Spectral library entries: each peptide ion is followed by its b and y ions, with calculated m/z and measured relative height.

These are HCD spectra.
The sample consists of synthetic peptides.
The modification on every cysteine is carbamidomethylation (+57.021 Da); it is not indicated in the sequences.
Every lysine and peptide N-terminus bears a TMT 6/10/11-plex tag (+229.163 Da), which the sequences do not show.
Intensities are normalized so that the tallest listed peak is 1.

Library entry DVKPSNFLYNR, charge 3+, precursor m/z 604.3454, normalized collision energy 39
peak 175.12 0.75 (y1)
peak 289.16 0.11 (y2)
peak 345.20 0.84 (b1)
peak 401.27 0.65 (b3(2+))
peak 444.27 0.24 (b2)
peak 449.79 0.03 (b4(2+))
peak 452.23 0.13 (y3)
peak 493.31 0.12 (b5(2+))
peak 505.76 0.02 (y8(2+))
peak 550.33 1.00 (b6(2+))
peak 565.31 0.10 (y4)
peak 623.86 0.86 (b7(2+))
peak 680.41 0.46 (b8(2+))
peak 684.39 0.15 (y9(2+))
peak 712.38 0.10 (y5)
peak 733.92 0.42 (y10(2+))
peak 761.94 0.09 (b9(2+))
peak 801.52 0.05 (b3)
peak 818.96 0.22 (b10(2+))
peak 826.42 0.06 (y6)
peak 913.45 0.06 (y7)
peak 1010.51 0.50 (y8)
peak 1246.72 0.01 (b7)

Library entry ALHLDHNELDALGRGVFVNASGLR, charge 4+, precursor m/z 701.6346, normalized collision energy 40
peak 175.12 0.45 (y1)
peak 276.18 0.30 (b3(2+))
peak 288.20 0.01 (y2)
peak 301.21 0.40 (b1)
peak 332.72 0.04 (b4(2+))
peak 345.22 0.05 (y3)
peak 390.23 0.38 (b5(2+))
peak 414.29 0.92 (b2)
peak 432.26 0.08 (y4)
peak 458.76 0.31 (b6(2+))
peak 463.24 0.03 (b10(3+))
peak 503.29 0.09 (y5)
peak 515.79 0.32 (b7(2+))
peak 551.35 0.88 (b3)
peak 580.31 0.19 (b8(2+))
peak 588.34 0.03 (y11(2+))
peak 614.67 0.03 (b15(3+))
peak 616.85 0.06 (y12(2+))
peak 617.34 0.27 (y6)
peak 636.85 0.04 (b9(2+))
peak 647.69 0.01 (b16(3+))
peak 664.43 0.23 (b4)
peak 673.39 0.10 (y13(2+))
peak 675.69 0.08 (y19(3+))
peak 694.36 0.22 (b10(2+))
peak 708.91 1.00 (y14(2+))
peak 716.40 0.17 (y7)
peak 729.88 0.08 (b11(2+))
peak 766.42 0.39 (y15(2+))
peak 779.46 0.84 (b5)
peak 797.42 0.04 (y22(3+))
peak 822.96 0.42 (y16(2+))
peak 839.45 0.03 (b22(3+))
peak 863.47 0.27 (y8)
peak 887.48 0.44 (y17(2+))
peak 892.98 0.04 (b14(2+))
peak 916.52 0.04 (b6)
peak 944.51 0.61 (y18(2+))
peak 962.54 0.06 (y9)
peak 1013.03 0.22 (y19(2+))
peak 1019.56 0.39 (y10)
peak 1030.56 0.06 (b7)
peak 1044.56 0.04 (b17(2+))
peak 1070.55 0.12 (y20(2+))
peak 1127.09 0.05 (y21(2+))
peak 1159.61 0.03 (b8)

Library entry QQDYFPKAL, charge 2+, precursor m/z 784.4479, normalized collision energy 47
peak 329.23 0.01 (y4(2+))
peak 358.23 0.49 (b1)
peak 486.29 0.14 (b2)
peak 560.40 0.07 (y3)
peak 601.31 1.00 (b3)
peak 657.45 0.29 (y4)
peak 764.38 0.17 (b4)
peak 804.52 0.03 (y5)
peak 911.45 0.04 (b5)

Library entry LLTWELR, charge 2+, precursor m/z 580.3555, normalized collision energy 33
peak 175.12 0.43 (y1)
peak 288.20 1.00 (y2)
peak 343.25 0.23 (b1)
peak 417.25 0.02 (y3)
peak 456.34 0.16 (b2)
peak 557.39 0.21 (b3)
peak 603.32 0.04 (y4)
peak 704.37 0.09 (y5)
peak 743.47 0.18 (b4)
peak 817.46 0.17 (y6)
peak 872.51 0.65 (b5)
peak 985.59 0.10 (b6)

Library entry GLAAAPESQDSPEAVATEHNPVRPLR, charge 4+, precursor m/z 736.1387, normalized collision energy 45
peak 175.12 0.37 (y1)
peak 271.18 0.01 (y4(2+))
peak 287.19 0.12 (b1)
peak 385.26 0.04 (y3)
peak 400.28 0.29 (b2)
peak 471.31 0.68 (b3)
peak 494.79 0.05 (y8(2+))
peak 541.36 0.13 (y4)
peak 542.35 1.00 (b4)
peak 559.31 0.02 (y9(2+))
peak 609.84 0.03 (y10(2+))
peak 613.39 0.76 (b5)
peak 645.36 0.03 (y11(2+))
peak 694.89 0.04 (y12(2+))
peak 730.41 0.08 (y13(2+))
peak 737.48 0.08 (y6)
peak 794.93 0.03 (y14(2+))
peak 839.48 0.08 (b7)
peak 843.46 0.08 (y15(2+))
peak 851.52 0.03 (y7)
peak 886.97 0.11 (y16(2+))
peak 926.51 0.01 (b8)
peak 944.49 0.04 (y17(2+))
peak 988.58 0.03 (y8)
peak 1218.67 0.01 (y10)
peak 1289.71 0.02 (y11)

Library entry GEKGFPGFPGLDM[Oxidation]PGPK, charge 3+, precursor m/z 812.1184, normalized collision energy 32
peak 237.17 0.03 (y2(2+))
peak 314.21 0.18 (y4(2+))
peak 376.28 0.06 (y1)
peak 387.25 0.02 (b3(2+))
peak 387.72 0.04 (y5(2+))
peak 415.76 0.02 (b4(2+))
peak 416.23 0.04 (b2)
peak 473.33 0.28 (y2)
peak 489.29 0.33 (b5(2+))
peak 530.35 0.18 (y3)
peak 537.82 0.05 (b6(2+))
peak 566.33 0.30 (b7(2+))
peak 578.82 0.48 (y9(2+))
peak 627.40 1.00 (y4)
peak 639.87 1.00 (b8(2+))
peak 652.35 0.04 (y10(2+))
peak 688.39 0.04 (b9(2+))
peak 716.90 0.25 (b10(2+))
peak 729.39 0.07 (y12(2+))
peak 773.45 0.20 (b11(2+))
peak 774.44 0.21 (y5)
peak 830.96 0.68 (b12(2+))
peak 889.47 0.08 (y6)
peak 904.48 0.18 (b13(2+))
peak 977.58 0.16 (b5)
peak 981.51 0.02 (b15(2+))
peak 1059.57 0.02 (y8)
peak 1131.66 0.06 (b7)
peak 1156.62 0.11 (y9)
peak 1278.72 0.17 (b8)
peak 1457.77 0.01 (y12)
peak 1545.88 0.01 (b11)